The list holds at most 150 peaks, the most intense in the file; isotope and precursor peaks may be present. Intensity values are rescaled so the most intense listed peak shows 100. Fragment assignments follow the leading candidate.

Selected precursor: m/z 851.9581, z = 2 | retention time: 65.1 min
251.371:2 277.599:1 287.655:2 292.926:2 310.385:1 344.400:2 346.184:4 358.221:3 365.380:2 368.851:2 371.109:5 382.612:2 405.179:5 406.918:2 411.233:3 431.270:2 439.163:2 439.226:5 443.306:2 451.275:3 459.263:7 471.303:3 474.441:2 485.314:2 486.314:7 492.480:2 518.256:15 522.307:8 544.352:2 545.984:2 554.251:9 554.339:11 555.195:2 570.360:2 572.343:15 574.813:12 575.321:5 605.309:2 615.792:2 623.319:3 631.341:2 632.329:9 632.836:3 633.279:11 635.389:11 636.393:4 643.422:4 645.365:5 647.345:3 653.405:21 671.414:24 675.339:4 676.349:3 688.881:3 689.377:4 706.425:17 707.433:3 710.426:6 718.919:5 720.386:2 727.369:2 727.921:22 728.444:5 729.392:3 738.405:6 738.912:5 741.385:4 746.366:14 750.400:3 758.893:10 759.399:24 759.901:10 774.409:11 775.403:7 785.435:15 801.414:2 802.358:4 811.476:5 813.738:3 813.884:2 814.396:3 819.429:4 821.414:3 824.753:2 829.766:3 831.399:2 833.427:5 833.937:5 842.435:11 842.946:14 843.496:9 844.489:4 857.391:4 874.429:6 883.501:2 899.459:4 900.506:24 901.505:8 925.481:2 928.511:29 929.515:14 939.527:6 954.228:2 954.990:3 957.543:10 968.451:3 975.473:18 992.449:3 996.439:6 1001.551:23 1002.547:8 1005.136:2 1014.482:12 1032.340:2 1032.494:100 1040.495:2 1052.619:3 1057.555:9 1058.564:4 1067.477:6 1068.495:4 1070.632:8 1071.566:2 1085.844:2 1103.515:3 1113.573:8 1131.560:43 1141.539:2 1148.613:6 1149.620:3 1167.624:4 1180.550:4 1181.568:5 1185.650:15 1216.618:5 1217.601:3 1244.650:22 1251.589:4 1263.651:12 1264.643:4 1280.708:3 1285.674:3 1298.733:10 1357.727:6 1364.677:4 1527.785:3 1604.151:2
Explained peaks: y3 = 405.179, y4 = 518.256, y5 = 633.279, y6 = 746.366, y7 = 874.429, y8 = 975.473, y9 = 1032.494, y10 = 1131.560, y11 = 1244.650, y12 = 1357.727, b4 = 459.263, b5 = 572.343, b6 = 671.414, b7 = 728.444, b9 = 957.543, b10 = 1070.632, b11 = 1185.650, b12 = 1298.733, b13²⁺ = 727.921, b14²⁺ = 785.435, y7-NH3 = 857.391, y9-H2O = 1014.482, b5-H2O = 554.339, b6-H2O = 653.405, b7-H2O = 710.426, b8-H2O = 811.476, b9-H2O = 939.527, b10-H2O = 1052.619, b11-H2O = 1167.624, b12-H2O = 1280.708, b13-H2O²⁺ = 718.919, a5 = 544.352, precursor-H2O²⁺ = 842.946, int PFLLV = 570.360
Proposed peptides:
#1 TPFLLVGTQIDLRDD, firm
Formula: C76H123N19O25
Monoisotopic mass: 1701.8938 Da
Backbone bonds with an ion: 12 of 14
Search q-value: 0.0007
Protein: Cell division control protein 42 homolog (CDC42, P60953)
Observed mass: 1701.902 Da
Peptide ends: one end was not made by the enzyme
Stretches of unproven order: T1-F3

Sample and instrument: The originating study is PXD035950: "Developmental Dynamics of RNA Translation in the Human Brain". Organism of origin: Homo sapiens. Conditions of this sample: material: cerebral cortex; time: adult. enzyme=trypsin. The peptide ions were fragmented by CID; the mass spectrometer was LTQ Orbitrap Velos.